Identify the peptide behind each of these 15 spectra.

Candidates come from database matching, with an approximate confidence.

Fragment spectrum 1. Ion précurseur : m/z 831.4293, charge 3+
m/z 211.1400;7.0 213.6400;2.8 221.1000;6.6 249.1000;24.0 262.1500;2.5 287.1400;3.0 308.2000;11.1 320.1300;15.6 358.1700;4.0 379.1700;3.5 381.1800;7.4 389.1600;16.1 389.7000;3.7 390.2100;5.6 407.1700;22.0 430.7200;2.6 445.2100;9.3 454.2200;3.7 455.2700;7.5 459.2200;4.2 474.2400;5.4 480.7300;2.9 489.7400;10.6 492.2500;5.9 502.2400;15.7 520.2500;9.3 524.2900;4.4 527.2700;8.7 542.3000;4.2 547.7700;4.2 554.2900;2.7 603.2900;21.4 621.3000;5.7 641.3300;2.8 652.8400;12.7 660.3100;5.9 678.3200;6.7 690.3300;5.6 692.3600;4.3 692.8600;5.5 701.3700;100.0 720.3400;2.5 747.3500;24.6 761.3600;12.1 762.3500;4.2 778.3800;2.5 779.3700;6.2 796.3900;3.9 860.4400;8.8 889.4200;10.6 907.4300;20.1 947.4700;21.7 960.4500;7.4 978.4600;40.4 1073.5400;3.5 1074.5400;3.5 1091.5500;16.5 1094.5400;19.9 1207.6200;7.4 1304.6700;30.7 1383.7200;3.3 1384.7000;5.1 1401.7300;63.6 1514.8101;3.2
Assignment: [-17.0265]-QHASLTGTQALPPLFSLGYHQSR (prob. 99%)
Fragment assignments:
221.1000,a2
249.1000,b2
262.1500,y2
308.2000,internal-LPP
320.1300,b3
358.1700,internal-GTQA
379.1700,a4
381.1800,b8-H2O(2+)
389.1600,b4-H2O
390.2100,y3
407.1700,b4
430.7200,y7(2+)
445.2100,b9-H2O(2+)
454.2200,b9(2+)
474.2400,y8(2+)
480.7300,b10-H2O(2+)
489.7400,b10(2+)
502.2400,b5-H2O
520.2500,b5
527.2700,y4
542.3000,internal-PPLFS
547.7700,y9(2+)
603.2900,b6-H2O
621.3000,b6
652.8400,y11(2+)
660.3100,b7-H2O
678.3200,b7
690.3300,y5
692.3600,y12-H2O(2+)
692.8600,y12-NH3(2+)
701.3700,y12(2+)
747.3500,y6
761.3600,b8-H2O
762.3500,b8-NH3
779.3700,b8
860.4400,y7
889.4200,b9-H2O
907.4300,b9
947.4700,y8
960.4500,b10-H2O
978.4600,b10
1073.5400,b11-H2O
1074.5400,b11-NH3
1091.5500,b11
1094.5400,y9
1207.6200,y10
1304.6700,y11
1383.7200,y12-H2O
1384.7000,y12-NH3
1401.7300,y12
1514.8101,y13

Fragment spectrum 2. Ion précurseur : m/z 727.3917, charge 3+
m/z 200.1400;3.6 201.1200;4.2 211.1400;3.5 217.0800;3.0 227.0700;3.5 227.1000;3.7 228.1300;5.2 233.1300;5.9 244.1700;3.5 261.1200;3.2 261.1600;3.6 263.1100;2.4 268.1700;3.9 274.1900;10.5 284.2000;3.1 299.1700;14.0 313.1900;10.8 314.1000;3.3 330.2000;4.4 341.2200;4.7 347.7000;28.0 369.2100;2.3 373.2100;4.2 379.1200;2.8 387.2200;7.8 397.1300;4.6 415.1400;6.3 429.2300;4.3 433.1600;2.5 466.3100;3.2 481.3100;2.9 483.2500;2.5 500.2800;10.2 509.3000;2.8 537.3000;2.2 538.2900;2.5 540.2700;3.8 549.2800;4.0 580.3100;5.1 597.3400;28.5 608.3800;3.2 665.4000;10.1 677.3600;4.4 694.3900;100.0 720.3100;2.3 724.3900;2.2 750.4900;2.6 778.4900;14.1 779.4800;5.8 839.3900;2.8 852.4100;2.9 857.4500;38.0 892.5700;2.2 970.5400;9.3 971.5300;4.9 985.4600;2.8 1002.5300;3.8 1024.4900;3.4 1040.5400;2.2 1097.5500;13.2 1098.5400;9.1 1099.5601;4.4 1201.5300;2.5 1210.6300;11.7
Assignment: EDSTPSKPVVGIIYPPPEVR (prob. 90%)
Fragment assignments:
217.0800,a2
227.0700,b2-H2O
274.1900,y2
284.2000,internal-GII
299.1700,y5(2+)
313.1900,internal-PSK
314.1000,b3-H2O
347.7000,y6(2+)
415.1400,b4-H2O
429.2300,y7(2+)
433.1600,b4
483.2500,y4-NH3
500.2800,y4
540.2700,b11-H2O(2+)
549.2800,b11(2+)
580.3100,y5-NH3
597.3400,y5
608.3800,internal-PSKPVV
677.3600,y6-NH3
694.3900,y6
857.4500,y7
970.5400,y8
1040.5400,b10
1097.5500,b11
1210.6300,b12

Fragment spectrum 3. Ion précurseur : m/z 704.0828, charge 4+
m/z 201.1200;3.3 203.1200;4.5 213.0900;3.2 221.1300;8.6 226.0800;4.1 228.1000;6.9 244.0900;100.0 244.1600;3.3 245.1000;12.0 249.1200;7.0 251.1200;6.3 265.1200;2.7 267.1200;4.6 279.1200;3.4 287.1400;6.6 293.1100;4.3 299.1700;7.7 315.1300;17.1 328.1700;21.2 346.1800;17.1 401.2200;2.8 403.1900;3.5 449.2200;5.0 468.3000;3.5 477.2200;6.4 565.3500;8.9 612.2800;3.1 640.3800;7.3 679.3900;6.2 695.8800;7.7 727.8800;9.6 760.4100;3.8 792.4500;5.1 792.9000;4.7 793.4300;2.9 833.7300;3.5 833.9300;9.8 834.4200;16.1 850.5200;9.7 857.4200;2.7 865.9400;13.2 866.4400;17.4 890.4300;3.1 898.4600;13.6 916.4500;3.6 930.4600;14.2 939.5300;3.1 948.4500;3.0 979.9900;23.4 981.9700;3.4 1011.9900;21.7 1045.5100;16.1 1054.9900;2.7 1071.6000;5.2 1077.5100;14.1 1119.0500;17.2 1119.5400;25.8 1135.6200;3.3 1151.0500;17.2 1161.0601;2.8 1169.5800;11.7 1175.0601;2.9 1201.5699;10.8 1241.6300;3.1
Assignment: DAGAPTFMYEFEYRPSFVSAM[+15.9949]RPK (prob. 90%)
Fragment assignments:
226.0800,b3-H2O
244.0900,b3
315.1300,b4
477.2200,internal-PTFM
695.8800,y12-CH4SO(2+)
727.8800,y12(2+)
833.7300,y20(3+)
857.4200,y21(3+)
865.9400,y14(2+)
866.4400,y14(2+) isotope
898.4600,y15-CH4SO(2+)
930.4600,y15(2+)
979.9900,y16-CH4SO(2+)
1011.9900,y16(2+)
1045.5100,y17-CH4SO(2+)
1054.9900,b18(2+)
1071.6000,y10-CH4SO
1077.5100,y17(2+)
1119.0500,y18-CH4SO(2+)
1151.0500,y18(2+)
1201.5699,y19(2+)

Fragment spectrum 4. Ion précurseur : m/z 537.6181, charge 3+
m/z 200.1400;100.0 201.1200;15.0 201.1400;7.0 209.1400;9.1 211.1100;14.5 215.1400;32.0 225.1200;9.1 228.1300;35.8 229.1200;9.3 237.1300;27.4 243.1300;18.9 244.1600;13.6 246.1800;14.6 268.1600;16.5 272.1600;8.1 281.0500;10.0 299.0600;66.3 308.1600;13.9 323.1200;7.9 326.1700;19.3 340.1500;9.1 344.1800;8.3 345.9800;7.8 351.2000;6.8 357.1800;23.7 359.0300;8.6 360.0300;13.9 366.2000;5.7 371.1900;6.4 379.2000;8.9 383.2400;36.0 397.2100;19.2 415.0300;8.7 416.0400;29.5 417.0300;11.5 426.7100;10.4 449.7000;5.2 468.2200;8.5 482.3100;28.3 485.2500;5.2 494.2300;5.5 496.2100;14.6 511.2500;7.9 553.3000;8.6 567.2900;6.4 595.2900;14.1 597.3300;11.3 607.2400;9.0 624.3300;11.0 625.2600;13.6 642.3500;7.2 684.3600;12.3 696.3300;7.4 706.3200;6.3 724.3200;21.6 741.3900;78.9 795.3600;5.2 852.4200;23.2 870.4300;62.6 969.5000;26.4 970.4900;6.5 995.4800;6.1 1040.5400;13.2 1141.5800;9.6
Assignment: NLELTAVEGSDVHVK (prob. 99%)
Fragment assignments:
200.1400,a2
211.1100,b2-NH3
215.1400,internal-LT
228.1300,b2
229.1200,internal-VE
246.1800,y2
272.1600,internal-TAV
326.1700,internal-ELT-H2O
340.1500,b3-NH3
344.1800,internal-ELT
357.1800,b3
383.2400,y3
426.7100,y8-H2O(2+)
482.3100,y4
485.2500,y9(2+)
553.3000,b5-H2O
597.3300,y5
624.3300,b6-H2O
642.3500,b6
684.3600,y6
741.3900,y7
852.4200,y8-H2O
870.4300,y8
969.5000,y9
1040.5400,y10
1141.5800,y11

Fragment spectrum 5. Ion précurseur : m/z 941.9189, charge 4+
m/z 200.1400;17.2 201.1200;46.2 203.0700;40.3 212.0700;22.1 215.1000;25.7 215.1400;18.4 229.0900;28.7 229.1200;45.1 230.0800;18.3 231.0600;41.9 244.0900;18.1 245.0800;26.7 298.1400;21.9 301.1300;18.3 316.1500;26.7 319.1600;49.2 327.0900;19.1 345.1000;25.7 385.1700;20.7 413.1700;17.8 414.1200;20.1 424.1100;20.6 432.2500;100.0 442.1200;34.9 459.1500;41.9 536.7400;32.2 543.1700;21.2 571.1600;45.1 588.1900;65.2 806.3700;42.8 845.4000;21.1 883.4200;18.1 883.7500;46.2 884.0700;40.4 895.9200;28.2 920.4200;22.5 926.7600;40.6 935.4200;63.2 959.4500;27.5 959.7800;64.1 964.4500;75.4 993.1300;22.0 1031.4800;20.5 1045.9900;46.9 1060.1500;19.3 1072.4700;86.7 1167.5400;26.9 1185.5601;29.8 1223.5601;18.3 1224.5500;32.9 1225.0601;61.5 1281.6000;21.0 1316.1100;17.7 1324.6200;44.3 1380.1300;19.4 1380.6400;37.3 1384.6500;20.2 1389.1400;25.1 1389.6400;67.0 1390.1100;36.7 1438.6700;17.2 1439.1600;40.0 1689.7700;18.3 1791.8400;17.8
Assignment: DDNNESDVVESLDEIYHTGTFAQIHEMQDLGDK (prob. 99%)
Fragment assignments:
203.0700,a2
215.1000,internal-DV
229.1200,internal-VE
231.0600,b2
244.0900,internal-NE
298.1400,internal-VES-H2O
301.1300,internal-YH
316.1500,internal-VES
319.1600,y3
327.0900,b3-H2O
345.1000,b3
432.2500,y4
442.1200,b4-NH3
459.1500,b4
536.7400,y9(2+)
571.1600,b5-NH3
588.1900,b5
806.3700,y7
845.4000,y15(2+)
883.4200,y23(3+)
883.7500,y23(3+) isotope
895.9200,y16(2+)
935.4200,y8
959.4500,y25(3+)
959.7800,y25(3+) isotope
964.4500,y17(2+)
1045.9900,y18(2+)
1072.4700,y9
1167.5400,y10-H2O
1185.5601,y10
1224.5500,y21(2+)
1225.0601,y21(2+) isotope
1316.1100,y23-NH3(2+)
1324.6200,y23(2+)
1380.1300,y24-H2O(2+)
1380.6400,y24-NH3(2+)
1384.6500,y12
1389.1400,y24(2+)
1389.6400,y24(2+) isotope
1438.6700,y25(2+)
1439.1600,y25(2+) isotope
1689.7700,y15

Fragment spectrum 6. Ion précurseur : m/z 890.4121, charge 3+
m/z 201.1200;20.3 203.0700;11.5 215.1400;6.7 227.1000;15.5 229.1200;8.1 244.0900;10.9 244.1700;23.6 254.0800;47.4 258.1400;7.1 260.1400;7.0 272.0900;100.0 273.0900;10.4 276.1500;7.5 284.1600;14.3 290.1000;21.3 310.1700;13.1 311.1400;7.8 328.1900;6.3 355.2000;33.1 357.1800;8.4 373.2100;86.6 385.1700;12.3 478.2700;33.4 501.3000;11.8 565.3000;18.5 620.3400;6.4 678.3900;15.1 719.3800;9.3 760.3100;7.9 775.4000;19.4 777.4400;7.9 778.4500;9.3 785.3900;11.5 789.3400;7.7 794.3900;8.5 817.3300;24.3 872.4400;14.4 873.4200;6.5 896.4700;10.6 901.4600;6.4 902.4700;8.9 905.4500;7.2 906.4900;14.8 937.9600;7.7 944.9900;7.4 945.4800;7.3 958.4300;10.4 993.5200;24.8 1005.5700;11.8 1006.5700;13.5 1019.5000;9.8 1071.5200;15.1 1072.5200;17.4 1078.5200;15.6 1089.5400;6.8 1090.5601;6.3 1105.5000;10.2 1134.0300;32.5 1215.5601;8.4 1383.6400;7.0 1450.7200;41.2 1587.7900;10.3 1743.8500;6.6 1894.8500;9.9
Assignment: DSSLGGDYMGVHPMGLFWSMKPEK (prob. 99%)
Fragment assignments:
203.0700,b2
258.1400,y2-H2O
272.0900,b3-H2O
276.1500,y2
290.1000,b3
355.2000,y3-H2O
373.2100,y3
385.1700,b4-H2O
501.3000,y4
719.3800,y6
785.3900,y13-H2O(2+)
794.3900,y13(2+)
872.4400,y15(2+)
905.4500,y7
937.9600,y16(2+)
1019.5000,y17(2+)
1105.5000,y19(2+)
1134.0300,y20(2+)
1450.7200,y12
1587.7900,y13
1743.8500,y15

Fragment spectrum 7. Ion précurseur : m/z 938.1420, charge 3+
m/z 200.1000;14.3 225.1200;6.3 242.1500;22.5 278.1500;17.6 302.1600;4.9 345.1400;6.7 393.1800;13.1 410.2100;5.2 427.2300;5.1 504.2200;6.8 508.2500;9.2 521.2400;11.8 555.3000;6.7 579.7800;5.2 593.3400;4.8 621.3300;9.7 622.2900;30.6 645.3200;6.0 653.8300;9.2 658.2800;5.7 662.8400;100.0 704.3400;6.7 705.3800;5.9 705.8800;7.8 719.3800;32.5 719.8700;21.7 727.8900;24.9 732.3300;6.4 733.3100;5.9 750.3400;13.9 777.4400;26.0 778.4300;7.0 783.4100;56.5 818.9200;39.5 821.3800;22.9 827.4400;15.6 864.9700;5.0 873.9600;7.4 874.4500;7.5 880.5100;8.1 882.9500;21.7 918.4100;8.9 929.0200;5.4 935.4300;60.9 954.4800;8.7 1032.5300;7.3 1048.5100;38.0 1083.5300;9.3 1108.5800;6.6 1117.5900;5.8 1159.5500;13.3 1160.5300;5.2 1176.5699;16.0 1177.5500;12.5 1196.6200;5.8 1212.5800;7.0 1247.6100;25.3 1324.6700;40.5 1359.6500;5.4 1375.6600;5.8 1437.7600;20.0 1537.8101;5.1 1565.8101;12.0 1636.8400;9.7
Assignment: LQEHLRPYATDLQAQINAQTQDMK (prob. 99%)
Fragment assignments:
225.1200,b2-NH3
242.1500,b2
278.1500,y2
345.1400,internal-TQD
393.1800,y3
427.2300,internal-AQIN
504.2200,y4-NH3
508.2500,b4
521.2400,y4
579.7800,y10-H2O(2+)
593.3400,a5
621.3300,b5
622.2900,y5
653.8300,b11-H2O(2+)
662.8400,b11(2+)
719.3800,b12(2+)
732.3300,y6-H2O
733.3100,y6-NH3
750.3400,y6
777.4400,b6
783.4100,b13(2+)
818.9200,b14(2+)
821.3800,y7
873.9600,b15-H2O(2+)
874.4500,b15-NH3(2+)
882.9500,b15(2+)
918.4100,y8-NH3
935.4300,y8
1048.5100,y9
1108.5800,b9
1159.5500,y10-NH3
1176.5699,y10
1247.6100,y11
1324.6700,b11
1375.6600,y12
1437.7600,b12
1537.8101,a13
1565.8101,b13
1636.8400,b14

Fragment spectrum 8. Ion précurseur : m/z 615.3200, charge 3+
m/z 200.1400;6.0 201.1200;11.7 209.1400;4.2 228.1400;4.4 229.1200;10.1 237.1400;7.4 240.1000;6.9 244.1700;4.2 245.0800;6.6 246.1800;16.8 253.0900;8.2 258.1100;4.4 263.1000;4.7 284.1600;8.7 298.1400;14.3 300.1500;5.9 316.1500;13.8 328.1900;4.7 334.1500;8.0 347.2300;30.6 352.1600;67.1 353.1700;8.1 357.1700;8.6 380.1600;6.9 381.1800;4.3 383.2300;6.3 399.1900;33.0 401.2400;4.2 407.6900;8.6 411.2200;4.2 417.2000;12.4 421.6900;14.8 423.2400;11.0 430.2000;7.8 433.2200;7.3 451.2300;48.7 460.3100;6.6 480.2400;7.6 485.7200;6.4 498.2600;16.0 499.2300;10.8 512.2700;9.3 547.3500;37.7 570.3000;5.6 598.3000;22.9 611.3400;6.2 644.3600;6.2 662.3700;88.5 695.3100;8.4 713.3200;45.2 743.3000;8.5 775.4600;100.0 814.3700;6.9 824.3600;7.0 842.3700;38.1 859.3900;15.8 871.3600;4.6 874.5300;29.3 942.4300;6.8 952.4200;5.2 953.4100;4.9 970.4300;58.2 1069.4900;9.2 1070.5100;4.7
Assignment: GDPTRAEDQVLM[+15.9949]RALR (prob. 90%)
Fragment assignments:
421.6900,b8(2+)
485.7200,b9(2+)
570.3000,a6
598.3000,b6
662.3700,y5
775.4600,y6
814.3700,a8
824.3600,b8-H2O
842.3700,b8
874.5300,y7
942.4300,a9
952.4200,b9-H2O
953.4100,b9-NH3
970.4300,b9
1069.4900,b10

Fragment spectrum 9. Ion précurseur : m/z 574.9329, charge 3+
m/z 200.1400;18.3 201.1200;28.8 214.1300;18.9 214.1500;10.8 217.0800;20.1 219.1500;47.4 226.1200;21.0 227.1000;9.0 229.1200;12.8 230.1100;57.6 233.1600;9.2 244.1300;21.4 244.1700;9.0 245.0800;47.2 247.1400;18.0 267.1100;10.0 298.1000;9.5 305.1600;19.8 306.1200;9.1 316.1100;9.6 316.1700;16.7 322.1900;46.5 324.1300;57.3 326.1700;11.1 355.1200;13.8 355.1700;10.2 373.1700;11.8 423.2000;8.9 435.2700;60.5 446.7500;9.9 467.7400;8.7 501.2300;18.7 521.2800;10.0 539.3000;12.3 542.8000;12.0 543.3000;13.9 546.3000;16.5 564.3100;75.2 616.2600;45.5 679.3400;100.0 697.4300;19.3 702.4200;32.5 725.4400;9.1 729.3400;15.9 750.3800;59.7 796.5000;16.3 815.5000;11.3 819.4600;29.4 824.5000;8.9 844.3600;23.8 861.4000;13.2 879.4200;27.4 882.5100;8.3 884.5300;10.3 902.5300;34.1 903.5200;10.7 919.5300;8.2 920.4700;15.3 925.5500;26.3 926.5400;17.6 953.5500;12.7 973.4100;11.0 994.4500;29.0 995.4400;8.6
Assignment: DKEQDLDEADELFR (prob. 99%)
Fragment assignments:
226.1200,b2-H2O
227.1000,b2-NH3
229.1200,internal-DL
244.1300,b2
305.1600,y2-NH3
322.1900,y2
373.1700,b3
435.2700,y3
501.2300,b4
546.3000,y4-H2O
564.3100,y4
616.2600,b5
679.3400,y5
729.3400,b6
750.3800,y6
844.3600,b7
861.4000,y7-H2O
879.4200,y7
973.4100,b8
994.4500,y8

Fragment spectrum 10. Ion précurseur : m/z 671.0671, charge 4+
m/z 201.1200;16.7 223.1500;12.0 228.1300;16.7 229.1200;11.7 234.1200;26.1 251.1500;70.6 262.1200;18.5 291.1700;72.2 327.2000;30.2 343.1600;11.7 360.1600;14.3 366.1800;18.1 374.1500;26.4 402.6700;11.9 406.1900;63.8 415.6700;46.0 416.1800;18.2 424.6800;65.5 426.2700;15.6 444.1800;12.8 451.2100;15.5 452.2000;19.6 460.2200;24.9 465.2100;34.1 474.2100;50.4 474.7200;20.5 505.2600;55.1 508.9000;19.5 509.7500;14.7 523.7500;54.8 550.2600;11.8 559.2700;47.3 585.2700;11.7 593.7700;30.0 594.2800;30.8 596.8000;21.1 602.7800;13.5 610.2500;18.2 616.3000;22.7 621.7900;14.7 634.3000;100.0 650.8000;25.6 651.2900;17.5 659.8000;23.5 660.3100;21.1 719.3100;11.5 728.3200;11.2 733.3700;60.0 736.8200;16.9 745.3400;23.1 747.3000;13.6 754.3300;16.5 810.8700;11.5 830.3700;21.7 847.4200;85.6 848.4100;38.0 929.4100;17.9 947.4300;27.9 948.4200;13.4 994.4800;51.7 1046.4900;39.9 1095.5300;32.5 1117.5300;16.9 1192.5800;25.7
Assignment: LHDEDHTVVASNNGPTFNVEVDGSK (prob. 99%)
Fragment assignments:
229.1200,internal-VE
251.1500,b2
262.1200,internal-FN
291.1700,y3
343.1600,internal-NVE
366.1800,b3
374.1500,b6(2+)
406.1900,y4
415.6700,b7-H2O(2+)
424.6800,b7(2+)
460.2200,internal-PTFN
465.2100,b8-H2O(2+)
474.2100,b8(2+)
505.2600,y5
523.7500,b9(2+)
550.2600,b10-H2O(2+)
559.2700,b10(2+)
593.7700,b11-H2O(2+)
596.8000,y11(2+)
602.7800,b11(2+)
610.2500,b5
616.3000,y6-H2O
634.3000,y6
650.8000,b12-H2O(2+)
651.2900,b12-NH3(2+)
659.8000,b12(2+)
719.3100,a6
733.3700,y7
736.8200,b14-NH3(2+)
745.3400,b14(2+)
747.3000,b6
847.4200,y8
929.4100,b8-H2O
947.4300,b8
994.4800,y9
1046.4900,b9
1095.5300,y10
1117.5300,b10
1192.5800,y11

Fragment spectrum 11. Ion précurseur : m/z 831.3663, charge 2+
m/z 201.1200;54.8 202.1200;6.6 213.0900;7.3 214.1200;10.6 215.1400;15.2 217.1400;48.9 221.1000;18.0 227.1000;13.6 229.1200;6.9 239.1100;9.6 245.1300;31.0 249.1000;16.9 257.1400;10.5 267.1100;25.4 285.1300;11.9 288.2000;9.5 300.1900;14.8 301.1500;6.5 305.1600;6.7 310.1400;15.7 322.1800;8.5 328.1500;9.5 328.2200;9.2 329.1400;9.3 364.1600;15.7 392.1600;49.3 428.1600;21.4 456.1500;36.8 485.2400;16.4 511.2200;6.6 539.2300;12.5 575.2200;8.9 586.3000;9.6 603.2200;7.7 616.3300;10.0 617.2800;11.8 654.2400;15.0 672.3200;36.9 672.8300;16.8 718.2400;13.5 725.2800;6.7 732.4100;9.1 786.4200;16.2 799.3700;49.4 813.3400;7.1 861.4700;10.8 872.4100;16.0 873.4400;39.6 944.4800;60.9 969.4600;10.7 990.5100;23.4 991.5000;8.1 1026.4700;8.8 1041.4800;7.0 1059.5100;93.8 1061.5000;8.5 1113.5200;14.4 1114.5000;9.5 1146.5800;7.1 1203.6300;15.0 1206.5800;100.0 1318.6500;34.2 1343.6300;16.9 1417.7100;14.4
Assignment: [+42.0106]-M[+15.9949]EHFDASLSTYFR (prob. 99%)
Fragment assignments:
305.1600,y2-NH3
428.1600,a3
456.1500,b3
586.3000,y4
603.2200,b4
672.3200,y11(2+)
718.2400,b5
786.4200,y6
799.3700,precursor-CH4SO(2+)
873.4400,y7
944.4800,y8
1041.4800,y9-H2O
1059.5100,y9
1206.5800,y10
1343.6300,y11

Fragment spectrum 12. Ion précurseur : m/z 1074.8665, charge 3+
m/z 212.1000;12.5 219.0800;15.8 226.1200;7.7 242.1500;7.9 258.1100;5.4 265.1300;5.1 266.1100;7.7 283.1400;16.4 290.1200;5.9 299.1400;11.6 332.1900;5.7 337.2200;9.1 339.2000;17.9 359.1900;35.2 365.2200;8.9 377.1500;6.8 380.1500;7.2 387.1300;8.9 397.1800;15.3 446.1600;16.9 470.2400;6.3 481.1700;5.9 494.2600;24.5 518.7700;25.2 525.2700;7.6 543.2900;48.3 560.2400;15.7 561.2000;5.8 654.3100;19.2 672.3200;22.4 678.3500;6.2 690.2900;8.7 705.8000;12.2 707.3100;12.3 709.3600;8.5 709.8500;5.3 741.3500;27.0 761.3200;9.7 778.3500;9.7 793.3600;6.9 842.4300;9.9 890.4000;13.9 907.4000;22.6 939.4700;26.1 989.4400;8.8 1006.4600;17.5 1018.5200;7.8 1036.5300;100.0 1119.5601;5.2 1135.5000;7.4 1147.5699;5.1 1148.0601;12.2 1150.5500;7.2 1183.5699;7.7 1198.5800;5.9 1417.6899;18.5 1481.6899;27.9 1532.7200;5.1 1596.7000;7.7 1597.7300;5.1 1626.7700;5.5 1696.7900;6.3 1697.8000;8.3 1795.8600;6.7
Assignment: AM[+15.9949]ASPLQITPQTATVAFDNVHFEYIEGQK (prob. 90%)
Fragment assignments:
219.0800,b2
226.1200,b3-CH4SO
290.1200,b3
332.1900,y3
377.1500,b4
1147.5699,y20(2+)
1150.5500,y9
1696.7900,y14
1697.8000,y14 isotope
1795.8600,y15

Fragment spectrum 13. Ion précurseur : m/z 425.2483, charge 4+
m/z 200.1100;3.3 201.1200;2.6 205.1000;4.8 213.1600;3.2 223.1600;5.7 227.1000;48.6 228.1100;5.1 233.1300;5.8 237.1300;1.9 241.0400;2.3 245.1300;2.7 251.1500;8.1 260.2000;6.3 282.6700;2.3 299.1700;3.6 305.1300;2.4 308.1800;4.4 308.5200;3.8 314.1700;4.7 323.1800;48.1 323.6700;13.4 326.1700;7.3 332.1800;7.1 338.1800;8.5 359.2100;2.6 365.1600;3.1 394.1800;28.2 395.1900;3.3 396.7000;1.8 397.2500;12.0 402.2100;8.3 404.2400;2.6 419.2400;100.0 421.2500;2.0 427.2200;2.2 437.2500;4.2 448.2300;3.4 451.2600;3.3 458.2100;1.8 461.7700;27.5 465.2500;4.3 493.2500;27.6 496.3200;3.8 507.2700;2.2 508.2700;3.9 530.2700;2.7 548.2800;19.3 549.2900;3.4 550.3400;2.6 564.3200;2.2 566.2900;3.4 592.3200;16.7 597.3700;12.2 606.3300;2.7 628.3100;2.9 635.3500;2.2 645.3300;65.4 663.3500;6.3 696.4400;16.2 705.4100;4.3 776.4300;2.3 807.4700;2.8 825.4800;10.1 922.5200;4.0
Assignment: GHQAVVLAPEVTVHIK (prob. 99%)
Fragment assignments:
260.2000,y2
299.1700,internal-QAV
305.1300,b3-H2O
308.1800,y8(3+)
326.1700,internal-PEV
338.1800,internal-TVH
394.1800,b4
397.2500,y3
404.2400,y7-H2O(2+)
427.2200,internal-PEVT
437.2500,b9(2+)
461.7700,y8(2+)
493.2500,b5
496.3200,y4
564.3200,a6
592.3200,b6
597.3700,y5
696.4400,y6
705.4100,b7
776.4300,b8
807.4700,y7-H2O
825.4800,y7
922.5200,y8

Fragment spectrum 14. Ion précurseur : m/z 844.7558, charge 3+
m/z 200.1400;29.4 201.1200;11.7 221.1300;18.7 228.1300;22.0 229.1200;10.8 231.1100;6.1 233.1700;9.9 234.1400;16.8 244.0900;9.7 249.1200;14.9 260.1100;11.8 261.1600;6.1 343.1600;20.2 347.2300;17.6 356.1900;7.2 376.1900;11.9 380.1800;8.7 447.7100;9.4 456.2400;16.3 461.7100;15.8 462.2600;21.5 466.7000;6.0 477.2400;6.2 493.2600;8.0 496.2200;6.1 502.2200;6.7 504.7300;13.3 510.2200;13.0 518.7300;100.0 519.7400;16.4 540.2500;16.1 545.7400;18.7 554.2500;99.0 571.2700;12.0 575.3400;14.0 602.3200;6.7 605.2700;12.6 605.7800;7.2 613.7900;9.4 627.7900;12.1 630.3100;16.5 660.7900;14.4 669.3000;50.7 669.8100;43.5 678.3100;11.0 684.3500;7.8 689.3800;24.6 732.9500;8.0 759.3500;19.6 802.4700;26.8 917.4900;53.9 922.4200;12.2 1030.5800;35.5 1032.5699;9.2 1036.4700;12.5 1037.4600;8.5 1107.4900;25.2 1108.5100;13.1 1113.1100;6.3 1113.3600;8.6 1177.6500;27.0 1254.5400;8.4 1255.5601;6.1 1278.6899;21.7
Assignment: NLQHHEYNAFTFLDLNLDLSK (prob. 99%)
Fragment assignments:
200.1400,a2
228.1300,b2
229.1200,internal-LD
261.1600,internal-FL
343.1600,internal-DLN
347.2300,y3
356.1900,b3
380.1800,b6(2+)
461.7100,b7(2+)
462.2600,y4
493.2600,b4
496.2200,internal-YNAF
510.2200,b8-NH3(2+)
518.7300,b8(2+)
545.7400,b9-NH3(2+)
554.2500,b9(2+)
575.3400,y5
627.7900,b10(2+)
630.3100,b5
669.3000,b11-H2O(2+)
669.8100,b11-NH3(2+)
678.3100,b11(2+)
689.3800,y6
759.3500,b6
802.4700,y7
917.4900,y8
922.4200,b7
1030.5800,y9
1036.4700,b8
1107.4900,b9
1177.6500,y10
1254.5400,b10
1278.6899,y11

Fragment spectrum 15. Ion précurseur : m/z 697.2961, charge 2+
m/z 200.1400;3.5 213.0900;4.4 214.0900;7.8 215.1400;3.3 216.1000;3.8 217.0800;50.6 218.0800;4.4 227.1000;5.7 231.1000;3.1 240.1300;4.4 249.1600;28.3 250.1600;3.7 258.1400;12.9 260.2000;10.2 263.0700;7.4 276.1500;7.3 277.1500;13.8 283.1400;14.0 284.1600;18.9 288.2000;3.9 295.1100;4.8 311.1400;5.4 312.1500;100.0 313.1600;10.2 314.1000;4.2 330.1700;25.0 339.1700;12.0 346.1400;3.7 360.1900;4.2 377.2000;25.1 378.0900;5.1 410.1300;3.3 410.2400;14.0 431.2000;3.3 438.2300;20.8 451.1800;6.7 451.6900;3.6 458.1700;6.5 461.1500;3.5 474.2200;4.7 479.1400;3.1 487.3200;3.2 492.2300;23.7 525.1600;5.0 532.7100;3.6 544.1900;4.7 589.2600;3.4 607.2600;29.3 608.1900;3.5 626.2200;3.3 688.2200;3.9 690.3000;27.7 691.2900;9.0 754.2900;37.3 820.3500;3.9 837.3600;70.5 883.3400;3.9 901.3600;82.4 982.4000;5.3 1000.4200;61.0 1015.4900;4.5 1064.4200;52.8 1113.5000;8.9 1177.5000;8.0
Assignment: DTLYFM[+15.9949]DDTEK (prob. 99%)
Fragment assignments:
215.1400,internal-TL
217.0800,b2
258.1400,y2-H2O
263.0700,internal-M[+15.9949]D
276.1500,y2
295.1100,internal-FM[+15.9949]
311.1400,internal-YF
312.1500,b3-H2O
330.1700,b3
377.2000,y3
451.1800,y7(2+)
458.1700,internal-YFM[+15.9949]
461.1500,internal-DDTE
474.2200,y4-H2O
479.1400,internal-M[+15.9949]DDT
492.2300,y4
525.1600,internal-FM[+15.9949]DD
532.7100,y8(2+)
589.2600,y9(2+)
607.2600,y5
754.2900,y6
837.3600,y7-CH4SO
883.3400,y7-H2O
901.3600,y7
1000.4200,y8-CH4SO
1064.4200,y8
1113.5000,y9-CH4SO
1177.5000,y9

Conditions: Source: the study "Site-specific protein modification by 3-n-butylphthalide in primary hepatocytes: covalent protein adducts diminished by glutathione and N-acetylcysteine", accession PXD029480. Organism(s): Rattus norvegicus. Digestion protease: trypsin. Mass spectrometer: Q Exactive HF-X.